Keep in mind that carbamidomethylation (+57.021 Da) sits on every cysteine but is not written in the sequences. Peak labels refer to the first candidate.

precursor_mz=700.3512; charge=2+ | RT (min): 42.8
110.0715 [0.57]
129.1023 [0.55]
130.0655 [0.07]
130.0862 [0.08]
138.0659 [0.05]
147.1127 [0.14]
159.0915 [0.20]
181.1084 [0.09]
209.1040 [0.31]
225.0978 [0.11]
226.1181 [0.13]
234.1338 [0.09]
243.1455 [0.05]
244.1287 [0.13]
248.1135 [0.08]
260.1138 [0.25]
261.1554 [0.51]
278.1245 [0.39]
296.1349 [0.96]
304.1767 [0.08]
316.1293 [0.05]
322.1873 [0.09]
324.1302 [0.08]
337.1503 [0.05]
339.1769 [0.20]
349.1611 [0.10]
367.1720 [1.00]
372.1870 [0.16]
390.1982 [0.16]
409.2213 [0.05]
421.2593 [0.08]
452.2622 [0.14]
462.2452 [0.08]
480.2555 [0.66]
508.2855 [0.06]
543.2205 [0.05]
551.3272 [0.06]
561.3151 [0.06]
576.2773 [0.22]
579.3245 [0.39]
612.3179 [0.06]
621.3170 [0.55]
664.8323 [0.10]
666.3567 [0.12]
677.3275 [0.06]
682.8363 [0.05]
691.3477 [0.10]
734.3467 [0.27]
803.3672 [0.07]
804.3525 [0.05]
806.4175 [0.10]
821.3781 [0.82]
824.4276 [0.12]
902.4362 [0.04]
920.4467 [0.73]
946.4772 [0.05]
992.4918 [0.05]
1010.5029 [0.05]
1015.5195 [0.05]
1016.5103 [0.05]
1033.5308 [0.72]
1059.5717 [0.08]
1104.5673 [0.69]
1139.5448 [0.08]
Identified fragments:
  147.1127 y1
  261.1554 y2
  390.1982 y3
  576.2773 y4
  677.3275 y5
  734.3467 y6
  821.3781 y7
  920.4467 y8
  1033.5308 y9
  1104.5673 y10
  621.3170 y11++
  664.8323 y12++
  296.1349 b3
  367.1720 b4
  480.2555 b5
  579.3245 b6
  666.3567 b7
  824.4276 b9
  1010.5029 b10
  1139.5448 b11
  129.1023 y1-H2O
  130.0862 y1-NH3
  243.1455 y2-H2O
  244.1287 y2-NH3
  372.1870 y3-H2O
  803.3672 y7-H2O
  804.3525 y7-NH3
  902.4362 y8-H2O
  1015.5195 y9-H2O
  1016.5103 y9-NH3
  612.3179 y11-H2O++
  278.1245 b3-H2O
  349.1611 b4-H2O
  462.2452 b5-H2O
  561.3151 b6-H2O
  806.4175 b9-H2O
  992.4918 b10-H2O
  339.1769 a4
  452.2622 a5
  551.3272 a6
  691.3477 prec-H2O++
  181.1084 int HA-CO
  209.1040 int HA
  225.0978 int SH
  316.1293 int WE
  322.1873 int HAL
  409.2213 int SHAL
  110.0715 imm. H
  159.0915 imm. W
Possible sequences:
1. ASHALVSGTWENK - near certain
Molecular formula: C61H94N18O20
Calculated mass: 1398.6892 Da
Mass error: -0.9 ppm
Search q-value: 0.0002
Protein's organism: Segatella baroniae
Precursor neutral mass: 1398.688 Da

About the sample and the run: Derived from Segatella baroniae B14. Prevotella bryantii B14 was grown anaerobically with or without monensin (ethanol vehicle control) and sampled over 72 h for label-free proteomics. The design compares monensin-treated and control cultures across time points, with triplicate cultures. The digestion used trypsin. Which instrument and fragmentation? Q Exactive HF and HCD.